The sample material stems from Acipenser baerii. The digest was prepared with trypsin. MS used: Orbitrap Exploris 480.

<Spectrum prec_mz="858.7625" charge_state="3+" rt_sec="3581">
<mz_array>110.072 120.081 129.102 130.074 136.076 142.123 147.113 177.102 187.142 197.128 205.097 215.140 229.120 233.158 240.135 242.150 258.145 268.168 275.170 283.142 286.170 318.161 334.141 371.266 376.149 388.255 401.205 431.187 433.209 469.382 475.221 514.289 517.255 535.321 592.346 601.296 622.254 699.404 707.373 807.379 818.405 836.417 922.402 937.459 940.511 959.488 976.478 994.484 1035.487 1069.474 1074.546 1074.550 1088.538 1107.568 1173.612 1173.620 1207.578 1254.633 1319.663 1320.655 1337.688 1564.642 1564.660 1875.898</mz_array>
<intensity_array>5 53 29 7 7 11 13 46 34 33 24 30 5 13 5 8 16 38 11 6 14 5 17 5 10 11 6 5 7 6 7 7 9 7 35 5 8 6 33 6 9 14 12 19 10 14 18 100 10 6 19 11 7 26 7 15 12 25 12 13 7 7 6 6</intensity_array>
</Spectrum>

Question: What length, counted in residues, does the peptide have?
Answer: The peptide has 23 residues.

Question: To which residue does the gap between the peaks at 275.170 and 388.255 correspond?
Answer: Gap 113.085: leucine or isoleucine (L/I), residue mass 113.084.

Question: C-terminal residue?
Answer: Lysine (K).

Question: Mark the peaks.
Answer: 147.113 y1+, 275.170 y2+, 388.255 y3+, 535.321 y4+, 268.168 y4++, 592.346 y5+, 707.373 y6+, 836.417 y7+, 937.459 y8+, 994.484 y9+, 1107.568 y10+, 1254.633 y11+, 1875.898 y16+, 215.140 b2+, 514.289 b5+, 699.404 b7+, 1074.546 b10+, 1173.612 b11+, 1320.655 b12+, 129.102 y1-H2O+, 258.145 y2-NH3+, 818.405 y7-H2O+, 976.478 y9-H2O+, 197.128 b2-H2O+, 187.142 a2+, 177.102 internal GF-CO, 205.097 internal GF, 229.120 internal LD, 242.150 internal LQ, 376.149 internal PYD, 401.205 internal TALD, 433.209 internal N[Deamidated]GFL, 475.221 internal PYDV, 622.254 internal PYDVM[Oxidation], 120.081 imm F, 136.076 imm Y

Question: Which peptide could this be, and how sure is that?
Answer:
- ITALDGKPYDVM[Oxidation]FIGTEN[Deamidated]GFLQK | high, 98%

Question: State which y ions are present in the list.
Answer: y1, y2, y3, y4, y5, y6, y7, y8, y9, y10, y11 and y16.